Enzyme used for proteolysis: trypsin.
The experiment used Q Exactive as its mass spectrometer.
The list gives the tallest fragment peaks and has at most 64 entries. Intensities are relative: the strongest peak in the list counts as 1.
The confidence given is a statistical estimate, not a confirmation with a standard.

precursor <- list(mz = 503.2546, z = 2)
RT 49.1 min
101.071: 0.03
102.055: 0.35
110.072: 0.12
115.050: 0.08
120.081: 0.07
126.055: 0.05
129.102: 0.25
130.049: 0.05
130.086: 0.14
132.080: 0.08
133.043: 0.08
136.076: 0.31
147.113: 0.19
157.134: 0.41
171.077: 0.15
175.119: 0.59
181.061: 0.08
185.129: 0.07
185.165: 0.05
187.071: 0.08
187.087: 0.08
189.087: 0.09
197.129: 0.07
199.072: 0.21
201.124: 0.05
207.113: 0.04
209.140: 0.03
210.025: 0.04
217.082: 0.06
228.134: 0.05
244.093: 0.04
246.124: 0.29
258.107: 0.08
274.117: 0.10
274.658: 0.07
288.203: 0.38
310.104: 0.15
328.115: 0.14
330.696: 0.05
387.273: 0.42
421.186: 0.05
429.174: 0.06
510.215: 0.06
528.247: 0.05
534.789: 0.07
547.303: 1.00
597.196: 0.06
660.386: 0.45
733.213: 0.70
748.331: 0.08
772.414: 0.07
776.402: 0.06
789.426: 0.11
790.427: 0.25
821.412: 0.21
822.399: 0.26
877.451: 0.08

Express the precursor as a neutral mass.
1004.495 Da, the result of (m/z minus 1.00728) times 2.

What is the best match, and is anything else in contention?
ESELC(cam)VIR, 99%

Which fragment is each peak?
102.06 → a1
133.04 → immonium C(cam)
175.12 → y1
189.09 → a2
199.07 → b2-H2O
217.08 → b2
288.20 → y2
328.12 → b3-H2O
330.70 → y5(2+)
387.27 → y3
547.30 → y4
660.39 → y5
789.43 → y6